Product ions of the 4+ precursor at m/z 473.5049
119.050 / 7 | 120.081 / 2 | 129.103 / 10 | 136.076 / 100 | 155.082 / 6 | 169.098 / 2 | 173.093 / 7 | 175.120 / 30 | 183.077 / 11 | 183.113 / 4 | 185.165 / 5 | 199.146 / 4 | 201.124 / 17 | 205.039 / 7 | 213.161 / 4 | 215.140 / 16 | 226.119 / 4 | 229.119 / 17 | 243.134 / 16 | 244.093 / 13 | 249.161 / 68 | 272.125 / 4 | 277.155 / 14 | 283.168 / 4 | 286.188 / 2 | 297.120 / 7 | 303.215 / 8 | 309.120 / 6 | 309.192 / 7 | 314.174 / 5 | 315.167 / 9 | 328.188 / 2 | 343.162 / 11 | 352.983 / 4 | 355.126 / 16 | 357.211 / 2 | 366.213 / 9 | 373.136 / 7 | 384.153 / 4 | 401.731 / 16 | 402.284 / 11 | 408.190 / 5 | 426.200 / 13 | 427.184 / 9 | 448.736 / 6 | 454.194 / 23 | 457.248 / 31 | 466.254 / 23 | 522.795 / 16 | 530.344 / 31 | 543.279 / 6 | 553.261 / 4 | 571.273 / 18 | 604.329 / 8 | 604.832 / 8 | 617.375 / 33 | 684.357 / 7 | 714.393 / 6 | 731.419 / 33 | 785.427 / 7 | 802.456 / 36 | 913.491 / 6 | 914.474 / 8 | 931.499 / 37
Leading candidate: VEAGDVIYIEANSGAVKR - 0.99
Molecular formula: C82H135N23O28
Mass error: +3.1 ppm
Explained intensity: 85%
Cleavages seen: 13 of 17
Source protein: RuvB-like 1 (RUVBL1, Q9Y265)
Order not shown by the fragments: A3-V6, G14-A15
Fragment ions:
* 136.076 = imm Y
* 175.120 = y1
* 185.165 = int(VI-28)
* 201.124 = a2
* 213.161 = int(VI)
* 215.140 = int(IE-28)
* 229.119 = b2
* 243.134 = int(IE)
* 244.093 = int(AGD)
* 249.161 = int(IY-28)
* 272.125 = int(GDV)
* 277.155 = int(IY)
* 286.188 = y2-17
* 303.215 = y2
* 309.192 = y6^2+
* 314.174 = int(IEA)
* 315.167 = int(SGAV)
* 328.188 = int(DVI)
* 343.162 = int(AGDV)
* 357.211 = y7-18^2+
* 366.213 = y7^2+
* 373.136 = int(EAGD)
* 401.731 = y8^2+
* 402.284 = y3
* 448.736 = y17^4+
* 454.194 = b5-18
* 457.248 = y9-18^2+
* 466.254 = y9^2+
* 522.795 = y10^2+
* 530.344 = y5
* 543.279 = a6
* 553.261 = b6-18
* 571.273 = b6
* 604.329 = y11^2+
* 604.832 = y11^2+ M+1
* 617.375 = y6
* 684.357 = b7
* 714.393 = y7-17
* 731.419 = y7
* 785.427 = y8-17
* 802.456 = y8
* 913.491 = y9-18
* 914.474 = y9-17
* 931.499 = y9

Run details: The origin of the sample is Homo sapiens. Proteins were cut into peptides with trypsin. Fragmentation | HCD.